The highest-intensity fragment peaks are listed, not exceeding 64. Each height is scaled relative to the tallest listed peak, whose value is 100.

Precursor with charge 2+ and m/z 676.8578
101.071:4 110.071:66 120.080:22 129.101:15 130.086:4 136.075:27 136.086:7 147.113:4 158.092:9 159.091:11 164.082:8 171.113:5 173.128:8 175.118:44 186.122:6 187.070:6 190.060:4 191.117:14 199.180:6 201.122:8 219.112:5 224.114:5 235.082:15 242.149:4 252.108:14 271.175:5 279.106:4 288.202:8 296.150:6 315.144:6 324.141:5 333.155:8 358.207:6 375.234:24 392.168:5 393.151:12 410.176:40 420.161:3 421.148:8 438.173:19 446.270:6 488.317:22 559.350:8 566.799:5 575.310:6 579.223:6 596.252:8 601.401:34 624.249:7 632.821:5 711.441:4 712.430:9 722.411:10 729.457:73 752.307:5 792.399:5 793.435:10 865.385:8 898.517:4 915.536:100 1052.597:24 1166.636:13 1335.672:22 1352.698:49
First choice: ADNHWQLISLR, 0.99
Modified residues: none; Elemental formula: C60H93N19O17; Theoretical neutral mass: 1351.6997 Da; Error: +1.0 ppm; Bond coverage: 9 of 10; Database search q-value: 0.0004; Neutral mass: 1351.701 Da; Order not shown by the fragments: A1-D2
Assigned peaks: 175.118 [y1], 288.202 [y2], 375.234 [y3], 488.317 [y4], 601.401 [y5], 729.457 [y6], 915.536 [y7], 1052.597 [y8], 1166.636 [y9], 187.070 [b2], 438.173 [b4], 624.249 [b5], 752.307 [b6], 865.385 [b7], 158.092 [y1-NH3], 271.175 [y2-NH3], 358.207 [y3-NH3], 711.441 [y6-H2O], 712.430 [y6-NH3], 898.517 [y7-NH3], 575.310 [y9-NH3++], 632.821 [y10-NH3++], 420.161 [b4-H2O], 421.148 [b4-NH3], 410.176 [a4], 596.252 [a5], 1352.698 [parent], 173.128 [internal IS-CO], 201.122 [internal IS], 224.114 [internal NH-CO], 242.149 [internal QL], 252.108 [internal NH], 315.144 [internal WQ], 101.071 [immonium Q], 110.071 [immonium H], 159.091 [immonium W]

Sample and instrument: Enzyme used for proteolysis: trypsin. Measurements were performed with Q Exactive as the instrument. The peak lists were processed by MaxQuant, which moves fragments of known charge to their 1+ m/z.